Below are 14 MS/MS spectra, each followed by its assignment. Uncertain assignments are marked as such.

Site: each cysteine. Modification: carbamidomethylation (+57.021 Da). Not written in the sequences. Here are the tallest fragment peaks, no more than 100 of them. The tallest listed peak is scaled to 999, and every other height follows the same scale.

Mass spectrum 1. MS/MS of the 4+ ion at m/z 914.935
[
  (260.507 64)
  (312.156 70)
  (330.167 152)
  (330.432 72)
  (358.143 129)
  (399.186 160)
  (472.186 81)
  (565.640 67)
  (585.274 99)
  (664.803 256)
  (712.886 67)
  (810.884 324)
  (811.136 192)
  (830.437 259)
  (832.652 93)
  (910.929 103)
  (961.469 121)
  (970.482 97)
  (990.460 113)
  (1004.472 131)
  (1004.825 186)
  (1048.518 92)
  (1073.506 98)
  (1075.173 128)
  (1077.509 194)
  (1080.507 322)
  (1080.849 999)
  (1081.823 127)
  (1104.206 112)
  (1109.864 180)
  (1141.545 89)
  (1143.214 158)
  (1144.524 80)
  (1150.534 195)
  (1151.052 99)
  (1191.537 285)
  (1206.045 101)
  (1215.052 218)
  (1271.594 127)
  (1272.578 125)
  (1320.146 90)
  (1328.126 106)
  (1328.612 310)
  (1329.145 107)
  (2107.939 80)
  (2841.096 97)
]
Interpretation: unknown
Precursor neutral mass: 3655.711 Da

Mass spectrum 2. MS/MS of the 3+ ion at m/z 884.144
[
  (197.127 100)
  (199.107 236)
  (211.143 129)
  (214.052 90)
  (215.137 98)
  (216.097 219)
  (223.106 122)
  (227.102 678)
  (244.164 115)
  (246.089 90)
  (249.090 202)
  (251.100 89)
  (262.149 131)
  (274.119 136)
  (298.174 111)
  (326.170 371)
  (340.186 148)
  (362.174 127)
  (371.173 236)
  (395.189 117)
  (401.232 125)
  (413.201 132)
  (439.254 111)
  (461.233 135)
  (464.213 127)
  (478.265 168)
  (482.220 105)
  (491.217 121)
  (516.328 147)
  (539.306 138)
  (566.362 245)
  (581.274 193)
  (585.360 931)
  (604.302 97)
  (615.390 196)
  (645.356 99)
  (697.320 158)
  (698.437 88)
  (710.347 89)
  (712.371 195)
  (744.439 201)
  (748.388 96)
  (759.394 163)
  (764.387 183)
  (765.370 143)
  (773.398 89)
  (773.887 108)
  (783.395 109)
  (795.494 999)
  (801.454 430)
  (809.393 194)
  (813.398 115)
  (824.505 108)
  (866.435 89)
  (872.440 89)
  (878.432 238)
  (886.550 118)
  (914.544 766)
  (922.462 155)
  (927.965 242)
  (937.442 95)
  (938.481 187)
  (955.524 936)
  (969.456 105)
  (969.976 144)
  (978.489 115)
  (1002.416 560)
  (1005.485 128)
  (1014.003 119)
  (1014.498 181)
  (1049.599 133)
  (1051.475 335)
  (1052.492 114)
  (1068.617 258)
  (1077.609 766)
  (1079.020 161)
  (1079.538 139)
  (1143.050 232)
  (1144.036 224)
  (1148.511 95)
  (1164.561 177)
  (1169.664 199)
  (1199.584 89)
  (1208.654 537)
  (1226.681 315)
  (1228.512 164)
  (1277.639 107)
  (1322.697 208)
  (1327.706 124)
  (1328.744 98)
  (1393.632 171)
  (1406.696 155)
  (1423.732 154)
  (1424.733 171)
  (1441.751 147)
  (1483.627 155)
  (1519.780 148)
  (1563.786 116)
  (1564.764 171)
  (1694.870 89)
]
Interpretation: RFIVVEGLYMNTGTICPLPELVK as its M+1 isotope (99%)
Protein match: Serine palmitoyltransferase 1 (SPTLC1, O15269) | Residues: 240-262 | Organism: Homo sapiens | Precursor neutral mass: 2649.410 Da (M+1 peak)
Assigned peaks:
795.494  y7
955.524  y8
585.360  y5
1077.609  b9
914.544  b8
227.102  internal-PE
1208.654  b10
801.454  b7
1226.681  y11
1068.617  y9
927.965  b16^2
371.173  internal-ICP
199.107  internal-PE-CO
216.097  internal-NT
1322.697  b11
744.439  b6
1169.664  y10
615.390  b5
712.371  b12^2
938.481  y8-NH3
1424.733  y13-NH3
1564.764  b14-NH3
478.265  y8^2
1406.696  b12-NH3
1423.732  b12
340.186  internal-LPE
1441.751  y13
516.328  b4
539.306  b9^2
274.119  internal-IC
1049.599  a9
211.143  internal-PL
401.232  b7^2
1327.706  y12
886.550  a8
1563.786  b14-H2O
439.254  internal-PELV
197.127  internal-TI-H2O
215.137  internal-TI
246.089  internal-MN
1694.870  b15
698.437  y6

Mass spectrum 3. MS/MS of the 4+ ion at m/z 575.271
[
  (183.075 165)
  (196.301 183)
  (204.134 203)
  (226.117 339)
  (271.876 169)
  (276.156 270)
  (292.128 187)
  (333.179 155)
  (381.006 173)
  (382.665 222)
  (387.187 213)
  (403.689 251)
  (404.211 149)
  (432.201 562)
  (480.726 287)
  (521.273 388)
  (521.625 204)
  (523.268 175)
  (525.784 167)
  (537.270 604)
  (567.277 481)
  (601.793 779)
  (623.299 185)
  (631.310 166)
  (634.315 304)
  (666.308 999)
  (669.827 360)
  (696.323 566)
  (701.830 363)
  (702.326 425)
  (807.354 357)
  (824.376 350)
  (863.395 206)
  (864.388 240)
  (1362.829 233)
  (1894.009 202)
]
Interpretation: HRDHAM(+15.99)VPLEEAAQEYQEK as its M+1 isotope (99%)
Protein match: E3 ubiquitin-protein ligase TRIM21 (TRIM21, P19474) | Residues: 120-138 | Organism: Homo sapiens | Precursor neutral mass: 2297.055 Da (M+1 peak)
Assigned peaks:
666.308  b11^2
601.793  b10^2
537.270  b9^2
696.323  y5
432.201  b7^2
567.277  y4
702.326  b12^2 M+1
701.830  b12^2
807.354  y6-NH3
824.376  y6
480.726  b8^2
276.156  y2
403.689  y6-H2O^2
864.388  b7 M+1
382.665  b6^2
387.187  y3-NH3
863.395  b7
292.128  internal-YQ
404.211  y3

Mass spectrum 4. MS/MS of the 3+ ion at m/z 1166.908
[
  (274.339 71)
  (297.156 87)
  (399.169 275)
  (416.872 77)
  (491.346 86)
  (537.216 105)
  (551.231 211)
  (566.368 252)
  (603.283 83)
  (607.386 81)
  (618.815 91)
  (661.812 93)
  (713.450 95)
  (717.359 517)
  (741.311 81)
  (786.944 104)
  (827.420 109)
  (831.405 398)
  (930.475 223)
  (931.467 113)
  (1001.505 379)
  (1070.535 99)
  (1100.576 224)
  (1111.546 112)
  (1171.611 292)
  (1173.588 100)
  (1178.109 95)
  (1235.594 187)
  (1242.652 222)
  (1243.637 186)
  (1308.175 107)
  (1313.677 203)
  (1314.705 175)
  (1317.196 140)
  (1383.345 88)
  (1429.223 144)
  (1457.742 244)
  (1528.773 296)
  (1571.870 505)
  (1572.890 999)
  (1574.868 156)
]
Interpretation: no reliable match
Precursor neutral mass: 3497.702 Da

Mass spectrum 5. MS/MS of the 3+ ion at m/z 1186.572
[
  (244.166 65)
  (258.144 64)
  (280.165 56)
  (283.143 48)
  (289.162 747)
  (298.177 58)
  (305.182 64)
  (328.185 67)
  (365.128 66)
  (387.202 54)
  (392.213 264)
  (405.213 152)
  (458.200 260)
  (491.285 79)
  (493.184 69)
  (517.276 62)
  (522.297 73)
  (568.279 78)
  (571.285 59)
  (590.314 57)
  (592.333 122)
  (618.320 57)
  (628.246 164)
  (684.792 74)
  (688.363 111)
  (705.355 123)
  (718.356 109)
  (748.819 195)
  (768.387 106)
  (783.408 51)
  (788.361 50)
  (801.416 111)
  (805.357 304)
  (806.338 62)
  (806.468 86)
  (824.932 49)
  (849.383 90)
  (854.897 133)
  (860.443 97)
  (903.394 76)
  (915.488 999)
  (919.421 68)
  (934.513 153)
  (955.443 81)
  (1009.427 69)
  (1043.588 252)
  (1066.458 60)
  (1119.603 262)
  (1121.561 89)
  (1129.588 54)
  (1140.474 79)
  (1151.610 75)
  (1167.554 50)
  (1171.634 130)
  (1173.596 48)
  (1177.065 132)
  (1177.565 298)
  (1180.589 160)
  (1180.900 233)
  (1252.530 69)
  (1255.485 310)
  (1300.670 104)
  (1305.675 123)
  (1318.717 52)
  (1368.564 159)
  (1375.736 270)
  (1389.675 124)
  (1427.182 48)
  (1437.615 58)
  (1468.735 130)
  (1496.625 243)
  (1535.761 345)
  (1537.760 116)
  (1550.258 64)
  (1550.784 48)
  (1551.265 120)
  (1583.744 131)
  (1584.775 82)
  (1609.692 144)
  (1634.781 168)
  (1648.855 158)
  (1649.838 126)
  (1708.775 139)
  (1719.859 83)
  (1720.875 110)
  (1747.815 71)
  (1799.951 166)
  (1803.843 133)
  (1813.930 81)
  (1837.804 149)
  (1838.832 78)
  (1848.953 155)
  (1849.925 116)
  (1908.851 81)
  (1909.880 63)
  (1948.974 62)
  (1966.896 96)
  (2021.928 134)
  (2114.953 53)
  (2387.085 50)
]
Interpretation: RGEDLFMCMDIQLVEALCGFQKPISTLDNR as its M+1 isotope (99%)
Protein match: DnaJ homolog subfamily A member 1 (DNAJA1, P31689) | Residues: 254-283 | Organism: Homo sapiens | Precursor neutral mass: 3556.694 Da (M+1 peak)
Assigned peaks:
915.488  y8
289.162  y2
1535.761  y13
1255.485  b10
805.357  b13^2
1375.736  y12
458.200  b4
1043.588  y9
1496.625  b12
748.819  b12^2
1634.781  b28^2
628.246  b10^2
1180.589  parent-NH3^3
1368.564  b11
1648.855  y14
1848.953  y16
1837.804  b15
1609.692  b13
1708.775  b14
2021.928  b17
854.897  b14^2
1171.634  y10
1649.838  y14 M+1
705.355  y6
1551.265  y26^2 M+2
688.363  y12^2
801.416  y7-NH3
1720.875  y15 M+1
718.356  b6
768.387  y13^2
1300.670  y11-H2O
860.443  y15^2
849.383  b7
1719.859  y15
1908.851  b16
1140.474  b9
1838.832  b15 M+1
1151.610  y20^2
684.792  b11^2
522.297  y9^2
1009.427  b8
493.184  internal-CGFQ
919.421  b15^2
365.128  internal-CGF
1550.258  y26^2
1909.880  b16 M+1
517.276  y4
571.285  b5
298.177  internal-PIS
618.320  y5
280.165  internal-PIS-H2O
1318.717  y11
824.932  y14^2
1550.784  y26^2 M+1

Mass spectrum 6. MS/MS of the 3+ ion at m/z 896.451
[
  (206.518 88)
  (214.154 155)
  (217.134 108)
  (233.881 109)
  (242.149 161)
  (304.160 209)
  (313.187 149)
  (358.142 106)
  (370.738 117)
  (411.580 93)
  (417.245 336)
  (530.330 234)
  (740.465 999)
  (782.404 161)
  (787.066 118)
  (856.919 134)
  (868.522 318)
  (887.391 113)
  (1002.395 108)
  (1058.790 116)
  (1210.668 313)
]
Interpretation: unknown
Precursor neutral mass: 2686.331 Da

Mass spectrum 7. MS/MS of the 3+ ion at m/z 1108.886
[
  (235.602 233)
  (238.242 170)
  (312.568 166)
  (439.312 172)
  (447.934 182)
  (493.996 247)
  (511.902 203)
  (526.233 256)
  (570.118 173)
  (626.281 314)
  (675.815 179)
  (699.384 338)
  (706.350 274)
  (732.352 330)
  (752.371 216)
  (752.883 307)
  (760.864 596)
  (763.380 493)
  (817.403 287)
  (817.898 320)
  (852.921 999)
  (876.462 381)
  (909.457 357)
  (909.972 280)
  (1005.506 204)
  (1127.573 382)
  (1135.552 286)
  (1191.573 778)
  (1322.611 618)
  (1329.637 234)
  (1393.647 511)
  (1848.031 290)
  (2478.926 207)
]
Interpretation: unidentified
Precursor neutral mass: 3323.636 Da

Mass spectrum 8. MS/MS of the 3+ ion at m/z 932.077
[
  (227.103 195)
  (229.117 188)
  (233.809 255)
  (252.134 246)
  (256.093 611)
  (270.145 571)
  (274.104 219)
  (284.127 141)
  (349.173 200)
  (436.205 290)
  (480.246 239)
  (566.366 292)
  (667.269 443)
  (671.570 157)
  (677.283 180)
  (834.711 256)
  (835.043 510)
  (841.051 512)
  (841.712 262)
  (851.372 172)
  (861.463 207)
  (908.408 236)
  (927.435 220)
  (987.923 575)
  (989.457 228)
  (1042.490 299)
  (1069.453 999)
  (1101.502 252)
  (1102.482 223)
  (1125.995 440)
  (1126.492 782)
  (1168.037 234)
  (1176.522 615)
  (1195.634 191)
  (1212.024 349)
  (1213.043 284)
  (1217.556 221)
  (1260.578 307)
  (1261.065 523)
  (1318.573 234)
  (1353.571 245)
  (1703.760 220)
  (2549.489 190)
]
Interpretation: GTDPATLYCINFSHDSSFLCASSDK as its M+1 isotope (99%)
Protein match: WD repeat domain phosphoinositide-interacting protein 4 (WDR45, Q9Y484) | Residues: 234-258 | Organism: Homo sapiens | Precursor neutral mass: 2793.209 Da (M+1 peak)
Assigned peaks:
1069.453  y18^2
1126.492  y19^2 M+1
1176.522  y20^2
256.093  b3-H2O
987.923  y17^2
270.145  internal-PAT
1261.065  y22^2 M+1
667.269  y6
1125.995  y19^2
1212.024  y21^2
1260.578  y22^2
436.205  y4
1101.502  y10
252.134  internal-PAT-H2O
1353.571  b12
1168.037  y20-NH3^2
927.435  y8
274.104  b3
349.173  y3
677.283  y12^2
851.372  y15^2
284.127  internal-DPA

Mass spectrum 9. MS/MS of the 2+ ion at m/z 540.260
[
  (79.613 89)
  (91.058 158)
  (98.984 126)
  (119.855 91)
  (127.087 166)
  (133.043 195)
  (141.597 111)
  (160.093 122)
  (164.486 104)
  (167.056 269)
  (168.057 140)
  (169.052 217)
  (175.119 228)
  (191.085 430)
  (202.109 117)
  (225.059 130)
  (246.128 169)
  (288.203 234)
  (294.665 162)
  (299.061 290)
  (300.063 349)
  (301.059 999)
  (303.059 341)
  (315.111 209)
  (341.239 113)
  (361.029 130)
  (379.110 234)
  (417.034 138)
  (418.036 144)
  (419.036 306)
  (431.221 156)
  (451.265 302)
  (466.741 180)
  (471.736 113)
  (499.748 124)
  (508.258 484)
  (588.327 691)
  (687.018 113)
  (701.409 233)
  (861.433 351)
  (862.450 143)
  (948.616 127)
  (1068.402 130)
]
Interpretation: M(+15.99)ACIHYLR (99%)
Protein match: OTU domain-containing protein 4 (OTUD4, Q01804) | Residues: 66-73 | Organism: Homo sapiens | Precursor neutral mass: 1078.505 Da
Assigned peaks:
588.327  y4
508.258  parent-CH4SO^2
191.085  a2
861.433  y6
451.265  y3
288.203  y2
379.110  b3
701.409  y5
175.119  y1
315.111  b3-CH4SO
133.043  imm(C(cam))
466.741  y7^2
294.665  y4^2
431.221  y6^2
862.450  y6 M+1

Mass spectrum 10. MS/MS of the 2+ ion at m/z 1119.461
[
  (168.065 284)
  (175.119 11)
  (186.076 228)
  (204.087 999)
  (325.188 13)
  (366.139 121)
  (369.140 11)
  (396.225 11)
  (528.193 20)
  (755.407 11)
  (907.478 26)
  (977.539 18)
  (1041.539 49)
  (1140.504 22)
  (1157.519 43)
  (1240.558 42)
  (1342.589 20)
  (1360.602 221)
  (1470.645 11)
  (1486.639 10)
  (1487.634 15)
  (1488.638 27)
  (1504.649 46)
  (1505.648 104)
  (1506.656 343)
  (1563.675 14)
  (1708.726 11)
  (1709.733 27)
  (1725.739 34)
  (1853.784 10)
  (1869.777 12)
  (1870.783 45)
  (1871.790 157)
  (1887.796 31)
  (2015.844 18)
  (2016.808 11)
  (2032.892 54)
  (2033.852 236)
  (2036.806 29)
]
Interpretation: no reliable match
Precursor neutral mass: 2236.907 Da

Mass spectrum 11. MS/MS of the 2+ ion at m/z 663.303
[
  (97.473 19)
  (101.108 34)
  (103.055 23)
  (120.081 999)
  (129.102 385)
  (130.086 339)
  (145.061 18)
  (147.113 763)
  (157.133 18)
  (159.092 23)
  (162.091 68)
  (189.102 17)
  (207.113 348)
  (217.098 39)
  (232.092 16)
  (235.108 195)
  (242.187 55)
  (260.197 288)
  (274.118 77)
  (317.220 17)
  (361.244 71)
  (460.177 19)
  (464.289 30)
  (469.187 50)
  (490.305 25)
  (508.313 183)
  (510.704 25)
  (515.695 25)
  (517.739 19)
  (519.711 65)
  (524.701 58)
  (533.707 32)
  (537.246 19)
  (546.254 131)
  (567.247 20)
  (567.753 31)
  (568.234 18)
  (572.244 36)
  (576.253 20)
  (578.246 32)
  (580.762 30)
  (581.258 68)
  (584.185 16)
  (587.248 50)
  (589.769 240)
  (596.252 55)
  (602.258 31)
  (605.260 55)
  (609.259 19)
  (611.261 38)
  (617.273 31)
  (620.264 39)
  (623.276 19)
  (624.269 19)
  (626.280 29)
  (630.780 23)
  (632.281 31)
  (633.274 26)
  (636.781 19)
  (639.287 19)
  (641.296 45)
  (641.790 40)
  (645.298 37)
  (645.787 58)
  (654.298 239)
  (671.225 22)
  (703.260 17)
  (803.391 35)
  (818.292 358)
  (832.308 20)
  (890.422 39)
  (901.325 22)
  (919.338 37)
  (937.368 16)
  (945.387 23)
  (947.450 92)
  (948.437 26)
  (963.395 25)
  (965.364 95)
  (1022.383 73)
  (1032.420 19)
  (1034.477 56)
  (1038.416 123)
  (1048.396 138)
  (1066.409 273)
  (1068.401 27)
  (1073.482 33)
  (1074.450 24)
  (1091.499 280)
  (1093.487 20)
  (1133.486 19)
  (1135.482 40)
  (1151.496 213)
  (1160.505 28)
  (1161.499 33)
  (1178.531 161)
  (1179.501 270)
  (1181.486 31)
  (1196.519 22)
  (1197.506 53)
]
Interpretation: no confident match
Precursor neutral mass: 1324.591 Da

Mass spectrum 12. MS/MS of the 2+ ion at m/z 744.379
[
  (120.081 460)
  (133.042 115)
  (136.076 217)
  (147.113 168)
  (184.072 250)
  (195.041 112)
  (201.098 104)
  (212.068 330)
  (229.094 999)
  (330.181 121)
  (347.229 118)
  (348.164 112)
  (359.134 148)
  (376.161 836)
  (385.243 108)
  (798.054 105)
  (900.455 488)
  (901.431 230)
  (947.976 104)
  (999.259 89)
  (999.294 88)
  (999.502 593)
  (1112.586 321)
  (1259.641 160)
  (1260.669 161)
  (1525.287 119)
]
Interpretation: unidentified
Precursor neutral mass: 1486.743 Da

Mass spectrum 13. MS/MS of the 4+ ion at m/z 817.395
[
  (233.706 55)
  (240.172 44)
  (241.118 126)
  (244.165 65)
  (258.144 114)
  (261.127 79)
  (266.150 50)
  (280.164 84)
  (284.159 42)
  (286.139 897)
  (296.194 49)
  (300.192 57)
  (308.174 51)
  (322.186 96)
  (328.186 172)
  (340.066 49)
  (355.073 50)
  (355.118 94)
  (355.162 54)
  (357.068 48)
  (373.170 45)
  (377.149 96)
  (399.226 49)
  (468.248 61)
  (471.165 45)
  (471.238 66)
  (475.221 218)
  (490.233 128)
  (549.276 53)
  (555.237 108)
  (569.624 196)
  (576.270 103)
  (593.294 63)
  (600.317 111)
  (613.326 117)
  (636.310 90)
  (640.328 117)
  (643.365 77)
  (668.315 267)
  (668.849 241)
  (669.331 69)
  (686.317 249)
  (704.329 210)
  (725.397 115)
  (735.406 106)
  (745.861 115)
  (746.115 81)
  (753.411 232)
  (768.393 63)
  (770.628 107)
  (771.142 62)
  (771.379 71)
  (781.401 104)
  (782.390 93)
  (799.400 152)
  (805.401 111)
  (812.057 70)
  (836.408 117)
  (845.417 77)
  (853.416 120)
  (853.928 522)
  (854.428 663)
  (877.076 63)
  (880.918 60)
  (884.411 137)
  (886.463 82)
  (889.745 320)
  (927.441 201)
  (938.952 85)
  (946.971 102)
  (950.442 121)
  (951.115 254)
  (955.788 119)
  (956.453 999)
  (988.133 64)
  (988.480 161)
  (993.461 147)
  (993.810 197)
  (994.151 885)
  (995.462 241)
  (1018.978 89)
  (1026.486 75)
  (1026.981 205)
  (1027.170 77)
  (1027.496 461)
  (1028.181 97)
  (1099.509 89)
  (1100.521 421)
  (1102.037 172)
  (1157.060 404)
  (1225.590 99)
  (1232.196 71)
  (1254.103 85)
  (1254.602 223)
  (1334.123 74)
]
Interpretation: DAVISLCGHLFCWPCLHQWLETRPNR as its M+1 isotope (99%)
Protein match: E3 ubiquitin-protein ligase RNF185 (RNF185, Q96GF1) | Residues: 48-73 | Organism: Homo sapiens | Precursor neutral mass: 3265.551 Da (M+1 peak)
Assigned peaks:
956.453  y22^3
286.139  b3
994.151  y23^3
854.428  y13^2 M+1
853.928  y13^2
1027.496  y24^3 M+1
1100.521  y16^2
1157.060  y17^2
889.745  y20^3
668.849  y10^2
1254.602  y19^2 M+1
1026.981  y15^2
927.441  y21^3
569.624  y13^3
836.408  y19^3
725.397  y11^2
745.861  y23^4
258.144  y6^3
600.317  y9^2
805.401  y12^2
770.628  y24^4
946.971  y14^2
1225.590  y18^2
322.186  y5^2
355.118  internal-CGH
1254.103  y19^2
746.115  y23^4 M+1
845.417  y13-NH3^2
1027.170  y24^3
643.365  y5
1334.123  y20^2
468.248  b5-H2O
300.192  internal-VIS
308.174  internal-GHL
399.226  b4

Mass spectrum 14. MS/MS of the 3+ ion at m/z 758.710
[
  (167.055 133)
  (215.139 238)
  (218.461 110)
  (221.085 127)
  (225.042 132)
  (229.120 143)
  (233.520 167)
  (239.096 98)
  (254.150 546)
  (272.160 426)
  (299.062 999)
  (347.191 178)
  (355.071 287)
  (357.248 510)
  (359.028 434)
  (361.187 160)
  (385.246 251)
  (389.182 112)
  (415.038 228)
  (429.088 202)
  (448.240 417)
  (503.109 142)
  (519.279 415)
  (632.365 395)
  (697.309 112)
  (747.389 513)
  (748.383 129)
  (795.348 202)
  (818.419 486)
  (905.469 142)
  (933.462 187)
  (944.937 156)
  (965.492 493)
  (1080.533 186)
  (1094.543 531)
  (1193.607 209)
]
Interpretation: LTGIPAGYCFVEFADLATAEK as its M+1 isotope (99%)
Protein match: tRNA selenocysteine 1-associated protein 1 (TRNAU1AP, Q9NX07) | Residues: 40-60 | Organism: Homo sapiens | Precursor neutral mass: 2273.108 Da (M+1 peak)
Assigned peaks:
254.150  b3-H2O
1094.543  y10
747.389  y7
357.248  a4
965.492  y9
818.419  y8
272.160  b3
448.240  y4
519.279  y5
632.365  y6
385.246  b4
215.139  b2
1193.607  y11
933.462  b9
1080.533  b10
347.191  y3
944.937  y17^2
229.120  internal-VE
748.383  y7 M+1
389.182  internal-PAGY

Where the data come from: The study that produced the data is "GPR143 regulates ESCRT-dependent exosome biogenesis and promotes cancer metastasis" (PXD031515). The analysed material came from Homo sapiens. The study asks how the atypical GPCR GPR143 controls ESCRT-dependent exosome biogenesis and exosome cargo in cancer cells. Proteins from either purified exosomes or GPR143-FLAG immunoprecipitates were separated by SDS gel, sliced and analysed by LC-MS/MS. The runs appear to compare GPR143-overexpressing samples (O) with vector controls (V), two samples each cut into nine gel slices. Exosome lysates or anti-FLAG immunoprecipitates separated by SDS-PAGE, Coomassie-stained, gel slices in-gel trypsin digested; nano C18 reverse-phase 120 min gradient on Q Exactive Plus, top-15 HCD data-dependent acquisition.